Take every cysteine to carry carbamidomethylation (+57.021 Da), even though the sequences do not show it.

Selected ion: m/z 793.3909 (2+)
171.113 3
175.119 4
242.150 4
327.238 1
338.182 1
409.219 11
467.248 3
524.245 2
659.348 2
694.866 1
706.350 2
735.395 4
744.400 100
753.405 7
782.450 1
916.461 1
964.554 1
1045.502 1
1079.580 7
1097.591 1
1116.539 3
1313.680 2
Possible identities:
1. VAALAEARLS(ph)DAYR (very high)
PTMs: phosphorylation on S10
Calculated mass: 1584.7661 Da
Mass error: +0.7 ppm
Matched intensity: 89%
Bond coverage: 7 of 13
Neutral mass: 1584.767 Da
Order taken from the database: V1-A2, L4-R8, L9-S10
Peak identities:
mz,ion
175.119,y1
338.182,y2
409.219,y3
524.245,y4
171.113,b2
242.150,b3
782.450,b8
467.248,y8-H3PO4^2+
659.348,y12-H3PO4^2+
694.866,y13-H3PO4^2+
964.554,b10-H3PO4
1045.502,b10-NH3
1079.580,b11-H3PO4
1313.680,b13-H3PO4
744.400,precursor-H3PO4^2+

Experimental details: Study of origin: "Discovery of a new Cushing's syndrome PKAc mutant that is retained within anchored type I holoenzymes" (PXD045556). The study covers Escherichia coli and Homo sapiens. Purified recombinant PKAc was reduced, alkylated and digested with trypsin (or elastase), then cleaned up on SCX stage tips. Nano-LC on an Easy-Spray C18 column, 60-min gradient, Orbitrap Fusion with HCD data-dependent MS/MS. Sample details: material: purified recombinant PKA catalytic subunit; genotype: PKAc W196G; method: nano-LC C18, Orbitrap Fusion, HCD DDA.